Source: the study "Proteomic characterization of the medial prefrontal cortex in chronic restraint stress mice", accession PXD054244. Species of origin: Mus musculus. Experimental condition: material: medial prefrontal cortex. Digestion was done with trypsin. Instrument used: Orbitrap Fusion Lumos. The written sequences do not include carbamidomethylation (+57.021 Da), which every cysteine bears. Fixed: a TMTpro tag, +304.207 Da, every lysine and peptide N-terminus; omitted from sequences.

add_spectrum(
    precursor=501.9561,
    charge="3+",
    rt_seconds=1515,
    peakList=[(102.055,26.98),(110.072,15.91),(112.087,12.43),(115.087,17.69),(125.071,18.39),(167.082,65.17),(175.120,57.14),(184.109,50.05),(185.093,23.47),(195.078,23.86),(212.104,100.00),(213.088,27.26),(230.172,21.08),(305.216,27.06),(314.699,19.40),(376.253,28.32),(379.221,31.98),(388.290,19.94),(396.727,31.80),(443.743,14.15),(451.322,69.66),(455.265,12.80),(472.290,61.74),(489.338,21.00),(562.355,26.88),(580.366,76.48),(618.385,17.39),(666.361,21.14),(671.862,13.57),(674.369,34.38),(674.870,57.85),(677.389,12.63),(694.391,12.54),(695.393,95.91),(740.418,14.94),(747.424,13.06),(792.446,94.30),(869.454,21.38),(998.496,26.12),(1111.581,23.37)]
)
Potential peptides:
1. ALEEERPSLR (firm)
Mods: only the fixed ones
Molecular formula: C58[13C]7H111N17[15N]2O21
Error: +5.8 ppm
Protein's organism: Mus musculus
Residues whose order the peaks leave open: P7-L9
Peaks accounted for:
  102.06 imm E
  112.09 imm R-NH3
  175.12 y1
  305.22 tag ion
  314.70 y5^2+
  376.25 b1
  379.22 y6^2+
  443.74 y7^2+
  455.27 y4-NH3
  472.29 y4
  489.34 b2
  618.39 b3
  747.42 b4
  869.45 y7-NH3
  998.50 y8-NH3
  1111.58 y9-NH3